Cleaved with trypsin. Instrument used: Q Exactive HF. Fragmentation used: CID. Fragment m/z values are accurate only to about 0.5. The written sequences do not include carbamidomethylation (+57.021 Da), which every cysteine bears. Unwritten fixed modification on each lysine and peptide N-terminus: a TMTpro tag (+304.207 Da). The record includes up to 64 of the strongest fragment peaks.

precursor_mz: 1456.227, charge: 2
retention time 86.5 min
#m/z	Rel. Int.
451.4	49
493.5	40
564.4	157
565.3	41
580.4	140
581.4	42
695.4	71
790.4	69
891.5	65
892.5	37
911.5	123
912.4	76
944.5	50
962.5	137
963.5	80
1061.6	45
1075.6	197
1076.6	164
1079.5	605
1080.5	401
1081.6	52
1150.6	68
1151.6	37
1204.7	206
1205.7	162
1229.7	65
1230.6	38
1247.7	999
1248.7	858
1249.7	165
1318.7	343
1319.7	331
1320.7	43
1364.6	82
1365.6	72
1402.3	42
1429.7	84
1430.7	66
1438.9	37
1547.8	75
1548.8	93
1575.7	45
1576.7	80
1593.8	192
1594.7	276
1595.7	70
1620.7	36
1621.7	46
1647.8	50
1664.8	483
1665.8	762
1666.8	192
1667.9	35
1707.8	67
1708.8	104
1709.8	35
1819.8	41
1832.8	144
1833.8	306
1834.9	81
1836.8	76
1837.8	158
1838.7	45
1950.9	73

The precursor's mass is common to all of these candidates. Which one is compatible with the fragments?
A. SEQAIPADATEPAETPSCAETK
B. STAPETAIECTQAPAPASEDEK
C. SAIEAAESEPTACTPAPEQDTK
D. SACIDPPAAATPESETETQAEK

B fits best.

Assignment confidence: almost certain
Fragment annotation: 451.4: y1; 493.5: b2; 564.4: b3; 565.3: b3 M+1; 580.4: y2; 581.4: y2 M+1; 695.4: y3; 790.4: b5; 891.5: b6; 892.5: b6 M+1; 911.5: y5; 912.4: y5 M+1; 944.5: b7-H2O; 962.5: b7; 963.5: b7 M+1; 1075.6: b8; 1076.6: b8 M+1; 1079.5: y7; 1080.5: y7 M+1; 1150.6: y8; 1151.6: y8 M+1; 1204.7: b9; 1205.7: b9 M+1; 1229.7: y9-H2O; 1247.7: y9; 1248.7: y9 M+1; 1318.7: y10; 1319.7: y10 M+1; 1364.6: b10; 1365.6: b10 M+1; 1429.7: y11-NH3; 1430.7: y11-NH3 M+1; 1547.8: y12; 1575.7: b12-H2O; 1576.7: b12-NH3; 1593.8: b12; 1647.8: b13-NH3; 1664.8: b13; 1707.8: y13; 1819.8: y14-NH3; 1832.8: b15; 1836.8: y14